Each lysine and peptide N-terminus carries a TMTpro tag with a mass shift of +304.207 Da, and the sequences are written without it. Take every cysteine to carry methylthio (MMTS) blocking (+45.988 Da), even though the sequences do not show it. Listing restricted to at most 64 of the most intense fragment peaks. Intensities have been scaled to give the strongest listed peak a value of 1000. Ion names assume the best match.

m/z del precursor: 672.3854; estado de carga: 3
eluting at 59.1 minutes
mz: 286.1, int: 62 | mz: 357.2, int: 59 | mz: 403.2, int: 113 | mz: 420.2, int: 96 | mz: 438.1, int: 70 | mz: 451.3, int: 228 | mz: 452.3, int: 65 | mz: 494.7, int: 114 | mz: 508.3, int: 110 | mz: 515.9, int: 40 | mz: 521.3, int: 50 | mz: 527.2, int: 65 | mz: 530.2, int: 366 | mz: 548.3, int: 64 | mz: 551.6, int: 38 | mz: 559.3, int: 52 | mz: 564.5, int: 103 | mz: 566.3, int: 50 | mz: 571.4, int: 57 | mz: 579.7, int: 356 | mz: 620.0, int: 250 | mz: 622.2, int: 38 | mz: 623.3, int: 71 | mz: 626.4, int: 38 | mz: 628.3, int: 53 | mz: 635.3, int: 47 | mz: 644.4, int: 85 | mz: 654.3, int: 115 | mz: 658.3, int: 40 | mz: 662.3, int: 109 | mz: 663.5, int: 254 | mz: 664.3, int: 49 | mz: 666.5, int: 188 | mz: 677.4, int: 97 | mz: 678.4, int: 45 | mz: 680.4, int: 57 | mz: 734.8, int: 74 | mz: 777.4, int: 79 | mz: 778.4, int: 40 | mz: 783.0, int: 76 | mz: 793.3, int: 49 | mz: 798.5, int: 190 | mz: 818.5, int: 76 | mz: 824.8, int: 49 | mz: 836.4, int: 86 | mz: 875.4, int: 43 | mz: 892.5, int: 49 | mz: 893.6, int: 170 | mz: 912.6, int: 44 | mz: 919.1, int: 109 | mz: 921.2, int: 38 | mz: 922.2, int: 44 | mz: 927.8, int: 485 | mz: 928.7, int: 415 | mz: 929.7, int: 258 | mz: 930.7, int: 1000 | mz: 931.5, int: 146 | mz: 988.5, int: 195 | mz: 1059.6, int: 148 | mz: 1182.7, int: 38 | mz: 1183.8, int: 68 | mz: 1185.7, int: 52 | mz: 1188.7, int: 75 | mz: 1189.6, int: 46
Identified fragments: y4^2 403.2; b1 420.2; y1 451.3; y1 iso1 452.3; y2 564.5; y7^2 620.0; b3-H2O 644.4; b3 662.3; precursor-H2O^3 666.5; y3 or y8^2 677.4; b4 777.4; b4 iso1 778.4; b10^2 783.0; y10^2 798.5
Peptide call: DLEDRYNQLLK (confidence 99%)
Modifications: only the fixed ones
Formula: C77[13C]14H149N19[15N]4O27
Error: -0.0 ppm
Intensity explained: 22%
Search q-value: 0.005
Protein match: Girdin (CCDC88A, Q3V6T2)
Position in protein: 1197-1207
Taxon: Homo sapiens
Order taken from the database: L2-E3, R5-N7, Q8-L9

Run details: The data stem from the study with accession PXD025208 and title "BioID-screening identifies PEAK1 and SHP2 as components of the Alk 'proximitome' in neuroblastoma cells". Material from Homo sapiens was analysed. Conditions of this sample: strain: neuroblastoma cell line expressing inducible ALK-BirA*; material: cells; extract: streptavidin pull-down of biotinylated proteins. The protease used was trypsin. Acquisition: CID on Orbitrap Fusion Lumos. Fragments were measured at unit resolution, so match them within 0.5 m/z.